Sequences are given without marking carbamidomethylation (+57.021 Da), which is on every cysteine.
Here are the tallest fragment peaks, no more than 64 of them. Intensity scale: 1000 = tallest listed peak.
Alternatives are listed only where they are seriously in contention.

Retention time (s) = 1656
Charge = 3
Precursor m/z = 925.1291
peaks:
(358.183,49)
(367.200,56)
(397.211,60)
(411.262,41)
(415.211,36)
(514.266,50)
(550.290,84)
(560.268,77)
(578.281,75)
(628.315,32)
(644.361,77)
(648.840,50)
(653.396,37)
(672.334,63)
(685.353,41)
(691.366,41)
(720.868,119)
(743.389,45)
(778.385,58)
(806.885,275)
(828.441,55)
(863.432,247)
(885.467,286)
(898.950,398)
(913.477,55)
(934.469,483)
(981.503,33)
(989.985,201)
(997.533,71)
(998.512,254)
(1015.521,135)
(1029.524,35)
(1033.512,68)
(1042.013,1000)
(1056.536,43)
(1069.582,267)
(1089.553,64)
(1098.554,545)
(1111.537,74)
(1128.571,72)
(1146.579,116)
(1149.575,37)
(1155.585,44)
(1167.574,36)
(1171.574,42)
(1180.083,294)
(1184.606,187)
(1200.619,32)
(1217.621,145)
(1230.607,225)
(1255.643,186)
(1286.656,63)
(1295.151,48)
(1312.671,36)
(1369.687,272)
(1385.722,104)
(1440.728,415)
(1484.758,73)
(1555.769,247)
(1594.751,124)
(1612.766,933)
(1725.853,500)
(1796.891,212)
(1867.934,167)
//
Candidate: LAETYLSQAALGDANADAIGRGTFYGK, probability 0.99
Modified residues: none; Molecular formula: C122H189N33O41; Monoisotopic mass: 2772.3719 Da; Error: -2.3 ppm; Observed mass: 2772.365 Da; Cleavage: one end was not made by the enzyme; Residues the ladder does not order: L1-A2, A18-I19, G22-T23, Y25-K27
Identified fragments: y3 at 367.200, y4 at 514.266, y6 at 672.334, y7 at 828.441, y8 at 885.467, y10 at 1069.582, y11 at 1184.606, y12 at 1255.643, y12^2 at 628.315, y13 at 1369.687, y13^2 at 685.353, y14 at 1440.728, y14^2 at 720.868, y15 at 1555.769, y16 at 1612.766, y16^2 at 806.885, y17 at 1725.853, y17^2 at 863.432, y18 at 1796.891, y18^2 at 898.950, y19 at 1867.934, y19^2 at 934.469, y20^2 at 998.512, y21^2 at 1042.013, y22^2 at 1098.554, y23^2 at 1180.083, y24^2 at 1230.607, y25^2 at 1295.151, b4 at 415.211, b5 at 578.281, b6 at 691.366, b7 at 778.385, y9-17 at 981.503, y11-17 at 1167.574, y16-18 at 1594.751, y20-17^2 at 989.985, y21-17^2 at 1033.512, y22-18^2 at 1089.553, y23-17^2 at 1171.574, b4-18 at 397.211, b5-18 at 560.268, b12-18 at 1200.619, a5 at 550.290

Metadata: The sample is from Arabidopsis thaliana. Recorded for this sample: material: rosette leaf, StrepTactin affinity eluate. Proteins were subjected to digestion with trypsin. The data come from Q Exactive.